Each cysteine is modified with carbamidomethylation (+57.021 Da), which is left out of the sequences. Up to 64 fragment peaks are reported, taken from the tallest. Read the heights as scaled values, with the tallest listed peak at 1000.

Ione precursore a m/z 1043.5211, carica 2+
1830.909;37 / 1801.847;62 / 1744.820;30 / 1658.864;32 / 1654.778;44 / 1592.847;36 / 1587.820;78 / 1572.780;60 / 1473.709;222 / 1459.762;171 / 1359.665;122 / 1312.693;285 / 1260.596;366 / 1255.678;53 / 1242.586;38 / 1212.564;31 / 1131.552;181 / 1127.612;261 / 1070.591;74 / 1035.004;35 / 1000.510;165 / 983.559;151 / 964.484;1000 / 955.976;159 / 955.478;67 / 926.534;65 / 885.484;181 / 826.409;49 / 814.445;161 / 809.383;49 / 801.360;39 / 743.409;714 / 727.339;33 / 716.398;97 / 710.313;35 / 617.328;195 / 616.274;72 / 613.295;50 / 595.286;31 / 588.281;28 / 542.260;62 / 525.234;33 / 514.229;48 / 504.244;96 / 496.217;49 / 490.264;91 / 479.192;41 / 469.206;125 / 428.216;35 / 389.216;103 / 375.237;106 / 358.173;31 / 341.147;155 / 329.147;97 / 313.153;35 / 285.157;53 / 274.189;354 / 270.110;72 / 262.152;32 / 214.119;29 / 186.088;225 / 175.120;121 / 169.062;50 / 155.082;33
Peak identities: 175.12 y1 | 274.19 y2 | 389.22 y3 | 504.24 y4 | 617.33 y5 | 716.40 y6 | 926.53 y8 | 983.56 y9 | 1070.59 y10 | 1127.61 y11 | 1255.68 y12 | 1312.69 y13 | 1459.76 y14 | 1587.82 y15 | 1658.86 y16 | 1830.91 y18 | 964.48 y19(2+) | 313.15 b4 | 955.48 y19-18(2+) | 955.98 y19-17(2+) | 285.16 a4 | 1035.00 prec-17(2+) | 155.08 int PG | 186.09 int GQ | 270.11 int PGN[+0.9840] | 341.15 int APGN[+0.9840] | 469.21 int PGN[+0.9840]AQ | 616.27 int PGN[+0.9840]AQF
Assignment: SAPGN[+0.9840]AQFGQGSGPIVLDDVR
Estimated confidence: confident, 99%
Lower-ranked matches: none close
PTMs: deamidation on N5
Formula: C89H140N26O32
Calculated monoisotopic mass: 2085.0127 Da
Explained intensity: 55%
Bonds covered: 18 of 20
Source protein: Scavenger receptor cysteine-rich domain-containing protein DMBT1 (DMBT1, Q9UGM3)
Protein's organism: Homo sapiens
Stretches of unproven order: S1-A2, P14-I15

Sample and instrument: This sample is of Homo sapiens origin. Experimental condition: material: saliva; clinical group: healthy; fraction: 3. Fragmentation technique: HCD.